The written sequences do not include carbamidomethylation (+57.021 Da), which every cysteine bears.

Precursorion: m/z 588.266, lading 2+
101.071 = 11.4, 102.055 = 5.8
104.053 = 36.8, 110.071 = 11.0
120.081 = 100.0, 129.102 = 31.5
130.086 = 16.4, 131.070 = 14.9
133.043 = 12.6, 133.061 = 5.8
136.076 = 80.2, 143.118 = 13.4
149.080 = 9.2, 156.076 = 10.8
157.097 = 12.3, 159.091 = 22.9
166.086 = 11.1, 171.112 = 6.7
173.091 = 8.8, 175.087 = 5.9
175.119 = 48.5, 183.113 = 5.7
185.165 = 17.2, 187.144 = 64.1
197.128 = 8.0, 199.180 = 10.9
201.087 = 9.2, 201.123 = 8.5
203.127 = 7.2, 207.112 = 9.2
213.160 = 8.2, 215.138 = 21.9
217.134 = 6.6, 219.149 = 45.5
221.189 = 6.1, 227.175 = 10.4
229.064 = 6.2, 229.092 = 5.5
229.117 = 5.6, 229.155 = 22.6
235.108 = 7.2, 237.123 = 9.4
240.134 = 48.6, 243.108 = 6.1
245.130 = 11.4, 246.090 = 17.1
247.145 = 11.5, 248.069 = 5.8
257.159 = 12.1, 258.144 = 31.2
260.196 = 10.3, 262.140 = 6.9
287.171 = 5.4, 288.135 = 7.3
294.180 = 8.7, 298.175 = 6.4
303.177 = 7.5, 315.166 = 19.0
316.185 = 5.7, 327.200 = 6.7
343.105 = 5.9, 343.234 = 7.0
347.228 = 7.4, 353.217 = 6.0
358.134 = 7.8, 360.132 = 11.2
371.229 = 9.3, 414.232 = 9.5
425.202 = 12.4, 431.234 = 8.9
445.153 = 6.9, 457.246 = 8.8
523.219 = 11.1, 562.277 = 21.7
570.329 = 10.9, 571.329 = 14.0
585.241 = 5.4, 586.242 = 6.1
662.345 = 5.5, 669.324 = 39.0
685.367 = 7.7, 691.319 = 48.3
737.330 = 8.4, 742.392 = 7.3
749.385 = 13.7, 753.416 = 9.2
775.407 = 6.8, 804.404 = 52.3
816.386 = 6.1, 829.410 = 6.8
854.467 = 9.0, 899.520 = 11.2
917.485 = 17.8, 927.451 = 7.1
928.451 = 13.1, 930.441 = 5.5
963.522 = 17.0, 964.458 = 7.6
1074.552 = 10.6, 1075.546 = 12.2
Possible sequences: {"MNNFPFYDK": "confident, 98%"}
PTMs: none; Elemental formula: C55H74N12O15S; Monoisotopic mass: 1174.5117 Da; Explained intensity: 26%; Backbone bonds with an ion: 5 of 8; Protein: U1 small nuclear ribonucleoprotein A (U1A, Q39244); Precursor neutral mass: 1174.517 Da; Residues whose order the peaks leave open: M1-N2, P5-F6, D8-K9
Fragment matches:
| m/z | ion |
|---|---|
| 104.053 | imm(M) |
| 120.081 | imm(F) |
| 129.102 | y1-H2O+ |
| 130.086 | y1-NH3+ |
| 136.076 | imm(Y) |
| 229.064 | b2-NH3+ |
| 246.090 | b2+ |
| 262.140 | y2+ |
| 343.105 | b3-NH3+ |
| 360.132 | b3+ |
| 425.202 | y3+ |
| 523.219 | internal-PFYD |
| 586.242 | b5-H2O+ |
| 669.324 | y5+ |
| 816.386 | y6+ |
| 930.441 | y7+ |

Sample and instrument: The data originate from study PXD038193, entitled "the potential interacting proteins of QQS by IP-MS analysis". The sample is from Arabidopsis thaliana. Sample details: material: anthers; time: flower stage 12-15; genotype: QQS overexpression (35S:QQS-GFP); extract: anti-GFP immunoprecipitation. The peptides result from digestion with trypsin. The instrument was LTQ, and the fragmentation method was HCD.